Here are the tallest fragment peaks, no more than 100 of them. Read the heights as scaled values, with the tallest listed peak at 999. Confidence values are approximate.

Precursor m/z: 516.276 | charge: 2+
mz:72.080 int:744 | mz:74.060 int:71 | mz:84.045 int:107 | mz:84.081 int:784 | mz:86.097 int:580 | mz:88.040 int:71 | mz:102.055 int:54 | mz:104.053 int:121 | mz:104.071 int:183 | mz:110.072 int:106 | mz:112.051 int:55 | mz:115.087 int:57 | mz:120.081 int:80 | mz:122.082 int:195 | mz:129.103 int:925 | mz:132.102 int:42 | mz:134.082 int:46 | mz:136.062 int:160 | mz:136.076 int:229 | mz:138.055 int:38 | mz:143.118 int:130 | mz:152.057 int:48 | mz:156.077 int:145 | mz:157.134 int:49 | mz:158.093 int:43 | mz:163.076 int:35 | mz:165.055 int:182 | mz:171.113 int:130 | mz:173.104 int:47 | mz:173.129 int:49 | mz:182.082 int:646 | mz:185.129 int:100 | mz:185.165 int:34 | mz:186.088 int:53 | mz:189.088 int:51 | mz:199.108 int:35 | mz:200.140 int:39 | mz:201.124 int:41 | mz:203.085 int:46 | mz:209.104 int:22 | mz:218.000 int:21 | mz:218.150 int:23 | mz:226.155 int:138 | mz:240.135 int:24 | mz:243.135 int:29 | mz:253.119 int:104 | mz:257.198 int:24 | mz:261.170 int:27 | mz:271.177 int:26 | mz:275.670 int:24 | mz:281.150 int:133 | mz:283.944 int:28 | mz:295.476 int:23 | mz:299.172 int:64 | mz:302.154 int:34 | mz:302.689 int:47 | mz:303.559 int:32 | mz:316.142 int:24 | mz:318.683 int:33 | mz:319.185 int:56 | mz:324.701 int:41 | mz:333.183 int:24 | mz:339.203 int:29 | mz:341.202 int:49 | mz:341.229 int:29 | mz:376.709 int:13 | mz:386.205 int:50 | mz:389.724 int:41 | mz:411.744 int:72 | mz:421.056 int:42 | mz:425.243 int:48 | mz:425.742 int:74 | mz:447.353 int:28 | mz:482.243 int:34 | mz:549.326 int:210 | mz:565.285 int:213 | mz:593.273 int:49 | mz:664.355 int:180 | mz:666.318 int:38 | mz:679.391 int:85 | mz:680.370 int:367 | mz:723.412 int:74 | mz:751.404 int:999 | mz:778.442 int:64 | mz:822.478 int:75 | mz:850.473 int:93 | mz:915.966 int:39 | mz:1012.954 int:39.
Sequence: LARHAMAVY, almost certain
PTMs: none
Chemical formula: C46H74N14O11S
Calculated monoisotopic mass: 1030.5382 Da
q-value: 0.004
Organism: Homo sapiens
Neutral mass: 1030.537 Da
Fragment ions:
  72.080 immonium V
  86.097 immonium L/I
  104.053 immonium M
  110.072 immonium H
  136.076 immonium Y
  143.118 int(AV-CO)
  157.134 a2
  171.113 int(AV)
  182.082 y1
  185.129 b2
  203.085 int(AM)
  209.104 int(HA)
  281.150 y2
  302.154 int(MAV)
  341.229 b3
  425.742 b8 2+
  549.326 b5
  680.370 b6
  723.412 a7
  751.404 b7
  822.478 a8
  850.473 b8

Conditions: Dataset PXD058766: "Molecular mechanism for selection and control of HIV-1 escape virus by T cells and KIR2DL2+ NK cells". The study's record names Homo sapiens and Human immunodeficiency virus 1. The study examines how HLA-C*12:02-restricted CD8+ T cells select an HIV-1 Pol escape mutant (PolV472A) and how KIR2DL2+ NK cells recognise cells infected with it. HLA class I immunopeptidomes were profiled from CD4.221-C*12:02 cells infected with wild-type NL4-3 or the PolV472A mutant virus, each sample split into odd and even HPLC fraction pools. HLA class I-peptide complexes immunoprecipitated with W6/32 from infected cells, acid-eluted, RP-HPLC pre-fractionated into odd/even pools; nanoLC C18 60 min gradient, Q Exactive HF-X DDA, HCD. Experimental condition: strain: CD4.221-C*12:02; material: B lymphoblastoid cells; treatment: HIV-1 NL4-3 PolV472A infection; genotype: virus Pol V472A mutant; time: 3 days post infection; extract: HLA class I peptides (W6/32 immunoprecipitation); fraction: odd fraction pool. The samples were not digested with a protease.